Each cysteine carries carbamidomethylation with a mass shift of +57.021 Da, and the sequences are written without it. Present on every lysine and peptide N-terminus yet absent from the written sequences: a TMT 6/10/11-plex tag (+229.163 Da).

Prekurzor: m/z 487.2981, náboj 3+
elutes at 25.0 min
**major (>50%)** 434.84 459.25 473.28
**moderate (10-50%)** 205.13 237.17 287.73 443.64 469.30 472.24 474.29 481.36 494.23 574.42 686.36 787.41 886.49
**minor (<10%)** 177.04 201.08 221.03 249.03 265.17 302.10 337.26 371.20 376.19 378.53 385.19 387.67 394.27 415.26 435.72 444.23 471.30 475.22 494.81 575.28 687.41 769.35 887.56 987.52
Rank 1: WNGVTVTPK - 99%
Mods: only the fixed ones
Elemental formula: C62[13C]8H112N14[15N]2O17
Calculated monoisotopic mass: 1458.8600 Da
Precursor error: +8.5 ppm
Explained intensity: 71%
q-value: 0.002
Protein match: Protein YgiW (ygiW, P0ADU6)
Residues: 94-102
Precursor neutral mass: 1458.872 Da
Peak assignments:
  473.28 y2
  434.84 b6-H2O²⁺
  481.36 parent-H2O³⁺
  574.42 y3
  494.23 b7²⁺
  237.17 y2²⁺
  686.36 b4
  474.29 y2 M+1
  443.64 b6²⁺
  787.41 b5
  886.49 b6
  287.73 y3²⁺
  769.35 b5-H2O
  987.52 b7
  394.27 b5²⁺
  387.67 y5²⁺
  376.19 y1
  385.19 b5-H2O²⁺
  687.41 b4 M+1
  887.56 b6 M+1
  575.28 y3 M+1
  337.26 y4²⁺

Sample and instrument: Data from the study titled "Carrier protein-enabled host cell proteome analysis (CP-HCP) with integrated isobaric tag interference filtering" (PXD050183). Sample source (organism): Escherichia coli. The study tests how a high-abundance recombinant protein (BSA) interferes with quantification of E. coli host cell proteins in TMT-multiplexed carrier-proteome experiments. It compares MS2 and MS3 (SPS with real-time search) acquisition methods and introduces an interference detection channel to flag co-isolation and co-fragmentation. The sample: strain: DH5-alpha; material: cell lysate digest; medium: LB broth. Proteins were digested with trypsin. Tandem mass spectra were obtained on Orbitrap Fusion by means of CID fragmentation. Fragment tolerance: 0.5 m/z.